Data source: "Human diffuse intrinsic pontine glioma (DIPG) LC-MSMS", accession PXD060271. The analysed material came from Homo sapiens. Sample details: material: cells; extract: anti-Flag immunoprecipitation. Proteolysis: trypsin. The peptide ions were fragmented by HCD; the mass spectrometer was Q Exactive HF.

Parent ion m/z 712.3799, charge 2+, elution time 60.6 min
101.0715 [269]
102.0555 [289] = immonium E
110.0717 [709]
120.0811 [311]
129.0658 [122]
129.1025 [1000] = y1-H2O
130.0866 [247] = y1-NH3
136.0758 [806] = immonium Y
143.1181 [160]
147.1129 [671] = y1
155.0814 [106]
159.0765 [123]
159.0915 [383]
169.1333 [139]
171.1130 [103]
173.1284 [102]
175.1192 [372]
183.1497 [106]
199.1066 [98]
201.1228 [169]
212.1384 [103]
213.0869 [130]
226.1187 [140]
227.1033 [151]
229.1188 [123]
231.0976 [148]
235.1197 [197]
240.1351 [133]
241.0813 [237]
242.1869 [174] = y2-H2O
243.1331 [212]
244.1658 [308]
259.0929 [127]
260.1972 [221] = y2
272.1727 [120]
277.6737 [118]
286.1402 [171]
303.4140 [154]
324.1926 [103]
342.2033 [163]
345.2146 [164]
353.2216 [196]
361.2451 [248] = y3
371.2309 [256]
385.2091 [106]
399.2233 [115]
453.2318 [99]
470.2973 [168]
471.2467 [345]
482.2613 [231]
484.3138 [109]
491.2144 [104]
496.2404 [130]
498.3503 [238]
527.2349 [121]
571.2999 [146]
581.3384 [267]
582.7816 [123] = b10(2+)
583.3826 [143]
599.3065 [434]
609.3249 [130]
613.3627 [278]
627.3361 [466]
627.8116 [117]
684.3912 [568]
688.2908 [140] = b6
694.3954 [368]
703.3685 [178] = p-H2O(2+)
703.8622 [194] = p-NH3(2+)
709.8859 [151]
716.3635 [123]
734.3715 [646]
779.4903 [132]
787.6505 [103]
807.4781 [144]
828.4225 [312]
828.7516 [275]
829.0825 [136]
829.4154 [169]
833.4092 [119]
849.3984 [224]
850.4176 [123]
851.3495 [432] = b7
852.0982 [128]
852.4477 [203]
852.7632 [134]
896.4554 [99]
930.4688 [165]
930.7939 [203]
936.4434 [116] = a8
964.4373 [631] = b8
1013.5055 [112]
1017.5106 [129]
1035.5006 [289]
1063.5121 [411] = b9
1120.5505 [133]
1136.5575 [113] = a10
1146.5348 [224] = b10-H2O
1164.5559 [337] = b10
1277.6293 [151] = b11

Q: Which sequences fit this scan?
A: AREDSEYLVTLK, 99%